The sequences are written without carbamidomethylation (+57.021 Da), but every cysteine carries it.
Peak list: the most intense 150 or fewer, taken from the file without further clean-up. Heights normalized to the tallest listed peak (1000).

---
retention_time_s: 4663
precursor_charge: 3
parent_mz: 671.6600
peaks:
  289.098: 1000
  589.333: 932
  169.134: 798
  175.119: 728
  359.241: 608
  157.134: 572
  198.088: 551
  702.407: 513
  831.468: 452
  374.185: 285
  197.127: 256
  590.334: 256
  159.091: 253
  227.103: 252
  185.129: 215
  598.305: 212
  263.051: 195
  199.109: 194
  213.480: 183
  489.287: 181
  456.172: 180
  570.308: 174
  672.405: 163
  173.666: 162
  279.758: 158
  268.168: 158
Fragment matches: 157.134 is internal AL-CO | 169.134 is internal PV-CO | 175.119 is y1 | 185.129 is internal AL | 197.127 is internal PV | 199.109 is internal PE-CO | 227.103 is internal PE | 268.168 is internal GLP | 289.098 is b3 | 359.241 is y3 | 456.172 is internal PEND | 570.308 is a6 | 589.333 is y5 | 590.334 is y5 iso1 | 598.305 is b6 | 702.407 is y6 | 831.468 is y7
Candidates:
1) ACGLPVPENDEEITEALR | 90%
Elemental formula: C84H137N23O32S
Calculated monoisotopic mass: 2011.9521 Da
Precursor mass error: +3.0 ppm
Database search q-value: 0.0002

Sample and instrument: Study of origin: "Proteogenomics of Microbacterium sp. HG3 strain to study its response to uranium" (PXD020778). The sample under study is from Microbacterium sp. Sample details: strain: HG3. The digestion used trypsin. Instrument for these spectra: Q Exactive HF.